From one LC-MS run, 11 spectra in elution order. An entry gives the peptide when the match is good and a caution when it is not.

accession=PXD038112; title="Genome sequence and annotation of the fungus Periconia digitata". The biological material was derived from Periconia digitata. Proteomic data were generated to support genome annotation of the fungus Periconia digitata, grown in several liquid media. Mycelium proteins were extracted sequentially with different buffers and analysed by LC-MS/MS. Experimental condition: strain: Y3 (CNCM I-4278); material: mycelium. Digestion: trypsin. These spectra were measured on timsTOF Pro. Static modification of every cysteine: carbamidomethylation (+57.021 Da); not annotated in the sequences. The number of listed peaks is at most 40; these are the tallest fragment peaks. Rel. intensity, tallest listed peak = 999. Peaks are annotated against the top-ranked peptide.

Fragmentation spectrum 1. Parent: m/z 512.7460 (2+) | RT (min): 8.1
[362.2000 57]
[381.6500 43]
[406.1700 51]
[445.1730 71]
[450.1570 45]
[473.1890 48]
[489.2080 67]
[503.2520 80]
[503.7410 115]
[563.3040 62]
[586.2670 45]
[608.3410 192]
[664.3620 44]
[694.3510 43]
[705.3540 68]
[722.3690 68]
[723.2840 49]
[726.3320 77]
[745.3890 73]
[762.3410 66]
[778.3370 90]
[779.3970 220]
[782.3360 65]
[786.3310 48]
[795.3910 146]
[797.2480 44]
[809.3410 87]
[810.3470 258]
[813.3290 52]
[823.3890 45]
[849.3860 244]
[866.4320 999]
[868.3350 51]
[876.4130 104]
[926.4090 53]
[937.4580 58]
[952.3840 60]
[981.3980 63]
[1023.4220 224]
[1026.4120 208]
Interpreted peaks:
| m/z | ion |
|---|---|
| 866.4320 | y8 |
| 849.3860 | y8-NH3 |
| 779.3970 | y7 |
| 608.3410 | y5 |
| 503.7410 | parent-H2O++ |
| 722.3690 | y6 |
| 705.3540 | y6-NH3 |
| 937.4580 | y9 |
| 362.2000 | y3 |
| 406.1700 | internal SGNF |
Top candidate: SASGNFVTNK (90%)
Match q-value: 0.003

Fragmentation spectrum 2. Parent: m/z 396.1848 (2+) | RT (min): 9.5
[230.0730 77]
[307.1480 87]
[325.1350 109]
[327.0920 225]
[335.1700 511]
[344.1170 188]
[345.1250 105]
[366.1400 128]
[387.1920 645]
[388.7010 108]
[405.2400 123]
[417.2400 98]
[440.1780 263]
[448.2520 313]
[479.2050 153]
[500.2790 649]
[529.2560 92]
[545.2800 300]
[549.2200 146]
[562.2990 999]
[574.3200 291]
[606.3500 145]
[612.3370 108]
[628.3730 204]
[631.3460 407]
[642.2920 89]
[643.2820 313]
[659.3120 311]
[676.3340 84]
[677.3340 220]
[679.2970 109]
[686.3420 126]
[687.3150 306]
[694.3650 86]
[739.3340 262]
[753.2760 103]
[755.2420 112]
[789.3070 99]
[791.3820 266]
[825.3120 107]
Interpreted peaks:
| m/z | ion |
|---|---|
| 562.2990 | y5 |
| 335.1700 | y3 |
| 448.2520 | y4 |
| 659.3120 | y6-NH3 |
| 440.1780 | b4-NH3 |
| 327.0920 | b3-NH3 |
| 344.1170 | b3 |
| 676.3340 | y6 |
| 230.0730 | b2 |
Top candidate: DNNLMGK (65%) / something else (35%)

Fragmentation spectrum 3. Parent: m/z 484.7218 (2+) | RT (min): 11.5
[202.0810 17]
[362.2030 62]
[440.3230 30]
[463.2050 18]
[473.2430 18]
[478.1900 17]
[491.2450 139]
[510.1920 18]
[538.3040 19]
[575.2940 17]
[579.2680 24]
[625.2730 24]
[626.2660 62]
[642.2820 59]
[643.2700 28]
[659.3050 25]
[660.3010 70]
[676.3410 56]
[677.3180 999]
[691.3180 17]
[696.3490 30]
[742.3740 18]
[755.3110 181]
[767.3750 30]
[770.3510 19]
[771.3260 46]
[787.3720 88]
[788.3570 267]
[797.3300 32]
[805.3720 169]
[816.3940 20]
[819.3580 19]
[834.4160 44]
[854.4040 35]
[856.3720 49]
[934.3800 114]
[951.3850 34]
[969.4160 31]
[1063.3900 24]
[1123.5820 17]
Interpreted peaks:
| m/z | ion |
|---|---|
| 677.3180 | y5 |
| 788.3570 | y6-NH3 |
| 805.3720 | y6 |
| 491.2450 | y4 |
| 787.3720 | y6-H2O |
| 660.3010 | y5-NH3 |
| 362.2030 | y3 |
| 659.3050 | y5-H2O |
| 473.2430 | y4-H2O |
Top candidate: YQWETNK (90%)
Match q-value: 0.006

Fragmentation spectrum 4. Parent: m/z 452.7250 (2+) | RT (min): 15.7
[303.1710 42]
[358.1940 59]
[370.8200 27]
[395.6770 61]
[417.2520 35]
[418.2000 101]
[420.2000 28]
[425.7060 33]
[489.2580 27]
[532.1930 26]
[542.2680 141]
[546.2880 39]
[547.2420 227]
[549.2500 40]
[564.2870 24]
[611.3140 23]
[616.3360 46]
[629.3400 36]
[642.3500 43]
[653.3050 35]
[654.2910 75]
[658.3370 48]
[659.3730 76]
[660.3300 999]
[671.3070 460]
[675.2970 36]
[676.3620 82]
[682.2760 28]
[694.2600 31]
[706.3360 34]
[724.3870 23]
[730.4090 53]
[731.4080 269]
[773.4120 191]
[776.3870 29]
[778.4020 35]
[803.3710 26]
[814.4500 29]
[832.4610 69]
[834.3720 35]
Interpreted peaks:
| m/z | ion |
|---|---|
| 660.3300 | y5 |
| 547.2420 | y4 |
| 773.4120 | y6 |
| 418.2000 | y3 |
Top candidate: MLLEDQR (75%) / something else (25%)

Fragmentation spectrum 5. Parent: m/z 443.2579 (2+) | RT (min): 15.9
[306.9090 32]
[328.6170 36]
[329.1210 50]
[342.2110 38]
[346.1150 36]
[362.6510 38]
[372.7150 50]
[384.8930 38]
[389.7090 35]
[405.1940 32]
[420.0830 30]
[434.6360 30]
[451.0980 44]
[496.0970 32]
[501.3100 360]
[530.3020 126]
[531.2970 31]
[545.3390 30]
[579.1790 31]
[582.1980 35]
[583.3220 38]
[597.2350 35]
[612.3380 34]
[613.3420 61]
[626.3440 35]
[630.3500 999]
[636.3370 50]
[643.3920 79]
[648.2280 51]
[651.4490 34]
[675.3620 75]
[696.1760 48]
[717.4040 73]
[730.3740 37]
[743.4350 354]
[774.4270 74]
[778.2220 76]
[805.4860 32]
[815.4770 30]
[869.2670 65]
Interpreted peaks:
| m/z | ion |
|---|---|
| 630.3500 | y6 |
| 501.3100 | y5 |
| 743.4350 | y7 |
| 613.3420 | y6-NH3 |
| 342.2110 | y3-NH3 |
| 612.3380 | y6-H2O |
Top candidate: AAIEAAIAR (50%) / something else (50%)

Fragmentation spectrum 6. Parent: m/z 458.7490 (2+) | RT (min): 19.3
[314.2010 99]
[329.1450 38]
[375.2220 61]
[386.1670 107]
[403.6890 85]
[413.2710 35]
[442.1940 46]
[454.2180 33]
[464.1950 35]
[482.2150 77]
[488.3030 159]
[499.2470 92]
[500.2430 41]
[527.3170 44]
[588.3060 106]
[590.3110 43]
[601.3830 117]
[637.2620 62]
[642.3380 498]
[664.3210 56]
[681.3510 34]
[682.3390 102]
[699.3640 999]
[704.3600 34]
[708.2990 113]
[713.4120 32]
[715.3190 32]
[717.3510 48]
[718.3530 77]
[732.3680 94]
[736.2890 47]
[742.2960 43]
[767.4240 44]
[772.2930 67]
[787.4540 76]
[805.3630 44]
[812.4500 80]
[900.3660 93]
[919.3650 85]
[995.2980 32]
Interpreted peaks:
| m/z | ion |
|---|---|
| 488.3030 | y4 |
| 601.3830 | y5 |
| 787.4540 | y7 |
| 375.2220 | y3 |
| 713.4120 | y6-NH3 |
Top candidate: EGELIEVK (80%) / something else (20%)

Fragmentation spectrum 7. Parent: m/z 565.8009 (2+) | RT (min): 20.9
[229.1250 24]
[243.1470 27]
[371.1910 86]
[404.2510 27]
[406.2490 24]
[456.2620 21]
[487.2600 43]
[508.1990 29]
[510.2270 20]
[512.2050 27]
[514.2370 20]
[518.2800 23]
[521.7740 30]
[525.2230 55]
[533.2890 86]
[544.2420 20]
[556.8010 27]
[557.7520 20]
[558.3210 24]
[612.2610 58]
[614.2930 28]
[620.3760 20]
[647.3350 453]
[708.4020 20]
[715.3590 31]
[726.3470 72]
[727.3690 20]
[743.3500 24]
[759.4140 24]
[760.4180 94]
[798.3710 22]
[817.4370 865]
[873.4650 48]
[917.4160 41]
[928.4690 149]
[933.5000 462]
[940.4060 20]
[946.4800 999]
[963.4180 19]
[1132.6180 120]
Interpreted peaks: no ion series assigned
Top candidate: unassigned

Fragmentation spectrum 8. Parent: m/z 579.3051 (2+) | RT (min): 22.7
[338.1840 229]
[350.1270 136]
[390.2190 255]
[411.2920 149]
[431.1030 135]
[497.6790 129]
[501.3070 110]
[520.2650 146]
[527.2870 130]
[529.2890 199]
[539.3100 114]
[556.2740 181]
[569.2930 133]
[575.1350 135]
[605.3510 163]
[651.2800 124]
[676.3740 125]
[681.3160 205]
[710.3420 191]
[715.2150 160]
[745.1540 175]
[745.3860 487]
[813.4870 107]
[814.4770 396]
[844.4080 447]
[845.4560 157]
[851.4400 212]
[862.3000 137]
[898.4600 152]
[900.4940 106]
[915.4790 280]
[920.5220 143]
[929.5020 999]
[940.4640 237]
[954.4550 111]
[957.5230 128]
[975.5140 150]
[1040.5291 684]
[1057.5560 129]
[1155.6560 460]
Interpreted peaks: no ion series assigned
Top candidate: unidentified

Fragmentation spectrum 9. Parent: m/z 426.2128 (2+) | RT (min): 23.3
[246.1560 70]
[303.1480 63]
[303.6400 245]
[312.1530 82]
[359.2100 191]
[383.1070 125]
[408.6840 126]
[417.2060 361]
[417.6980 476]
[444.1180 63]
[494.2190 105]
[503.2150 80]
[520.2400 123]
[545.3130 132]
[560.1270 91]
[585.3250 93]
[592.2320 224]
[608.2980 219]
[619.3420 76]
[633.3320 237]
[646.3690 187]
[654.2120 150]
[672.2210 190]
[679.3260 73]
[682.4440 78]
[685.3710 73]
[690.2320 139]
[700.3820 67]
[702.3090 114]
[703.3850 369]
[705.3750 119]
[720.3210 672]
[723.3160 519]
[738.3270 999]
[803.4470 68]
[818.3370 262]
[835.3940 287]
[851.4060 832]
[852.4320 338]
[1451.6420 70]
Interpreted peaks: no ion series assigned
Top candidate: no peptide assigned

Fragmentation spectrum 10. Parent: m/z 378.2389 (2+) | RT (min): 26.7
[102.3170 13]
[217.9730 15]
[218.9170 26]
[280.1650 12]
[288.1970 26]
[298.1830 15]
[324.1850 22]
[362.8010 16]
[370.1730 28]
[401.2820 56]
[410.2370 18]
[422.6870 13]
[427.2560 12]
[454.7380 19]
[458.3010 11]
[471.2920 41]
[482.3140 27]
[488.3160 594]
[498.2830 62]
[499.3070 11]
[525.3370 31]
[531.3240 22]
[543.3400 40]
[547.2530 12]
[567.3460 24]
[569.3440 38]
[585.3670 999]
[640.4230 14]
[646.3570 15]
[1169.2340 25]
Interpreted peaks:
| m/z | ion |
|---|---|
| 585.3670 | y5 |
| 488.3160 | y4 |
| 401.2820 | y3 |
| 471.2920 | y4-NH3 |
Top candidate: GLPSLLR (50%) / something else (50%)

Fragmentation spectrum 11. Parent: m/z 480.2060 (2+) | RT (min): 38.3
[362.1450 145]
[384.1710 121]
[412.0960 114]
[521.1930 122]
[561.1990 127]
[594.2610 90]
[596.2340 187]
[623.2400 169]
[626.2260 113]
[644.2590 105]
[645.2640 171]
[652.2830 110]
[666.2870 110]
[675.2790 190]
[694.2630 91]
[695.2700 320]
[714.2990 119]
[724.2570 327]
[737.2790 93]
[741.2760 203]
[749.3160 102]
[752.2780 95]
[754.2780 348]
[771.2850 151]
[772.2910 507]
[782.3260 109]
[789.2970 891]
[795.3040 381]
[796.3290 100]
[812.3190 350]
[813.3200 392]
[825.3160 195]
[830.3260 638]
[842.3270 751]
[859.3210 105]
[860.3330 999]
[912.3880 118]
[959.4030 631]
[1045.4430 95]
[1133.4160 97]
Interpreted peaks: no ion series assigned
Top candidate: unidentified